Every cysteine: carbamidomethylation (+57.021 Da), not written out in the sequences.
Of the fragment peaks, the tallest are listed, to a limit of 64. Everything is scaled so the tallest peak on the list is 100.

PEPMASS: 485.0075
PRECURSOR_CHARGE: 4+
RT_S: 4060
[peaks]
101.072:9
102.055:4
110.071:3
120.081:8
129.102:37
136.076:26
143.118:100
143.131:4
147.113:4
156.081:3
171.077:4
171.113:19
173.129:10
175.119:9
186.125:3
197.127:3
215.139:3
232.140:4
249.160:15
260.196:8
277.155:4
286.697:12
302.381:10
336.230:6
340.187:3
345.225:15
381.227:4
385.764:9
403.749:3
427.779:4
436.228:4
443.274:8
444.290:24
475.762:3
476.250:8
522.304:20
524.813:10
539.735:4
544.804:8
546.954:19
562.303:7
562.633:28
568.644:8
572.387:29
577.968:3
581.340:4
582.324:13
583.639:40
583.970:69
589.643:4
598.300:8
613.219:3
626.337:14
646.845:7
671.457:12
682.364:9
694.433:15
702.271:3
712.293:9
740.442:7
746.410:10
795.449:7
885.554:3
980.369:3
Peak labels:
* 101.072 = immonium Q
* 102.055 = immonium E
* 136.076 = immonium Y
* 143.118 = a2
* 171.113 = b2
* 175.119 = y1
* 232.140 = y2
* 286.697 = y5²⁺
* 336.230 = y6²⁺
* 345.225 = y3
* 385.764 = y7²⁺
* 443.274 = y8²⁺
* 444.290 = y4
* 524.813 = y9²⁺
* 546.954 = y14³⁺
* 572.387 = y5
* 581.340 = b6-CH4SO
* 582.324 = y10²⁺
* 589.643 = y15³⁺
* 646.845 = y11²⁺
* 671.457 = y6
* 682.364 = y12²⁺
* 746.410 = y13²⁺
* 885.554 = y8
Leading candidate: GLQM(+15.99)KAEDYDVVKVIGR (99%)
Calculated monoisotopic mass: 1936.0088 Da
Share of listed intensity explained: 48%
Cleavages seen: 15 of 16
Source protein: Rho-associated protein kinase 2 (ROCK2, O75116)
Location: 84-100

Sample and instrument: Organism: Homo sapiens. Protease: trypsin. The fragmentation method was HCD.